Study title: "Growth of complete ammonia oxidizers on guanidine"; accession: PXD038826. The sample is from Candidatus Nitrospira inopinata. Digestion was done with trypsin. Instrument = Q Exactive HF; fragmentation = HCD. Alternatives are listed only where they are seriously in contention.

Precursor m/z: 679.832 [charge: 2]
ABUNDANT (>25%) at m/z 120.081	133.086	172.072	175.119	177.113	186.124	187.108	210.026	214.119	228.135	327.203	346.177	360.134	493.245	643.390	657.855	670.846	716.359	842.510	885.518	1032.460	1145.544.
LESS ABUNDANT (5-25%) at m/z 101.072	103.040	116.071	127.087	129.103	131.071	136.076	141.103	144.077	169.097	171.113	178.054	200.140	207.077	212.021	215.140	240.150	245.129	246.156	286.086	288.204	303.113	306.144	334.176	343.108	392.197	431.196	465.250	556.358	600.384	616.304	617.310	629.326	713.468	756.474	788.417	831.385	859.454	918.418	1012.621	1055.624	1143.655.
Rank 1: NVLNSDSPDEIR
ID confidence: 99%
Matched intensity: 28%
Backbone bonds with an ion: 8 of 11
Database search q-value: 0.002
Species: Candidatus Nitrospira
What each peak is: 175.119: y1 | 186.124: a2 | 214.119: b2 | 288.204: y2 | 327.203: b3 | 629.326: y5 | 716.359: y6 | 831.385: y7 | 918.418: y8 | 1032.460: y9 | 1145.544: y10